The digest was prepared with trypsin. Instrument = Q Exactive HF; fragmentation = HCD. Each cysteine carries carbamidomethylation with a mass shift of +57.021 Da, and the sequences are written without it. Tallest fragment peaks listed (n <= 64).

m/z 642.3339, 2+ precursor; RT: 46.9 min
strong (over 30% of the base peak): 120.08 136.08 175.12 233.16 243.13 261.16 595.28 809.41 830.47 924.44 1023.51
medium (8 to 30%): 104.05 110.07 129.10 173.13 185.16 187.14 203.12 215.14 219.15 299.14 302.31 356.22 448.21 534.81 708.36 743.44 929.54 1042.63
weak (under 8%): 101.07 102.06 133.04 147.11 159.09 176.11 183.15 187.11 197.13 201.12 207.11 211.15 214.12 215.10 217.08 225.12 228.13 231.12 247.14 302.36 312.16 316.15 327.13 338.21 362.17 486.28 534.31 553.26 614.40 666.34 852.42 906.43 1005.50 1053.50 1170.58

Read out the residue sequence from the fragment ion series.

The neutral mass calculated from the precursor m/z 642.3339 and charge 2+ is 1282.653 Da.

From a start of water plus a proton (19.018), the y ions read from the C-terminal end:
y1 175.12: +156.10 = R
y? 448.21: +273.09 = unidentified residues
y? 595.28: +147.07 = F
y? 708.36: +113.08 = L/I
y? 809.41: +101.05 = T
y? 924.44: +115.03 = D
y? 1023.51: +99.07 = V
y? 1170.58: +147.07 = F
Gap between the last y ion and the whole peptide (MH+): 113.08 = L/I

That gives LFVDTLF(273.09 Da)R; these steps do not settle the rest. Each L may be isoleucine.

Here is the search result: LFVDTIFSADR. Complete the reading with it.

273.09 = SAD (calculated 273.096)
Total: 1282.656 Da calculated, 1282.653 Da from the precursor.

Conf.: 0.99
Peak identities:
- immonium F, 120.08
- y1, 175.12
- int(VD-CO), 187.11
- int(TI-CO), 187.14
- int(TI-H2O), 197.13
- int(VD), 215.10
- int(TI), 215.14
- int(DT), 217.08
- int(FV-CO), 219.15
- a2, 233.16
- int(FV), 247.14
- b2, 261.16
- int(VDT), 316.15
- int(FVD), 362.17
- y4, 448.21
- y5, 595.28
- y6, 708.36
- y7, 809.41
- y8-H2O, 906.43
- y8, 924.44
- y9-H2O, 1005.50
- y9, 1023.51
- y10, 1170.58
Probable co-eluting peptide: ELLVSEVNLLR (2+), giving b2 243.13, b3 356.22, y5 614.40, y6 743.44, y7 830.47, y8 929.54, y9 1042.63